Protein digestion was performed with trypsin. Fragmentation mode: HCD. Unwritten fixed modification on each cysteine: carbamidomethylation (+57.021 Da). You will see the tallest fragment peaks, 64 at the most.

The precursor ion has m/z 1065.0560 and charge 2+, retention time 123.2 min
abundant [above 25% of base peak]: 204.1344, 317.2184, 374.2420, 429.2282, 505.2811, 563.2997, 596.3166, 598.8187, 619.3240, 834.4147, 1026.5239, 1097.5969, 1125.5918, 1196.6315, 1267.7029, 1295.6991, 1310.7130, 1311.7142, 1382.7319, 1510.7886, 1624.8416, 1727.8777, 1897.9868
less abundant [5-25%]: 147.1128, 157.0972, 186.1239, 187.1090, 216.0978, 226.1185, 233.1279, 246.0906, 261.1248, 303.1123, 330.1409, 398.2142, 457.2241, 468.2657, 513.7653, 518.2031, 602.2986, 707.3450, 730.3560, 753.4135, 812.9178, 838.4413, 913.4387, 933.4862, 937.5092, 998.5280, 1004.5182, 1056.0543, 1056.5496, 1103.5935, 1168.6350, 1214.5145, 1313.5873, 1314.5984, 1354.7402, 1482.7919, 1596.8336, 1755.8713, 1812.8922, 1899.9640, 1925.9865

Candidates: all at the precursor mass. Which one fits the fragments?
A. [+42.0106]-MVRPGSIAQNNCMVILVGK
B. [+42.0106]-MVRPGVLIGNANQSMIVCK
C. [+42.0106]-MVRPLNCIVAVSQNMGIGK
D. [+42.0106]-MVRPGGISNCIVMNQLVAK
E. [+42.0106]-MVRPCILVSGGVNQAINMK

C.

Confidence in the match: 99%
What each peak is:
y1 147.1128
y2 204.1344
y3 317.2184
y4 374.2420
y5 505.2811
y6 619.3240
y8 834.4147
y9 933.4862
y10 1004.5182
y11 1103.5935
b3 429.2282
b6 753.4135
b7 913.4387
b8 1026.5239
b9 1125.5918
b9²⁺ 563.2997
b10 1196.6315
b10²⁺ 598.8187
b11 1295.6991
b12 1382.7319
b13 1510.7886
b14 1624.8416
b14²⁺ 812.9178
b15 1755.8713
b16 1812.8922
b17 1925.9865
y2-H2O 186.1239
y2-NH3 187.1090
y6-NH3 602.2986
y7-NH3 730.3560
a8 998.5280
a9 1097.5969
a10 1168.6350
a11 1267.7029
a12 1354.7402
a13 1482.7919
a14 1596.8336
a15 1727.8777
a17 1897.9868
precursor-H2O²⁺ 1056.0543
precursor-NH3²⁺ 1056.5496
int(SQ) 216.0978
int(NM) 246.0906
int(NMG) 303.1123
int(SQN) 330.1409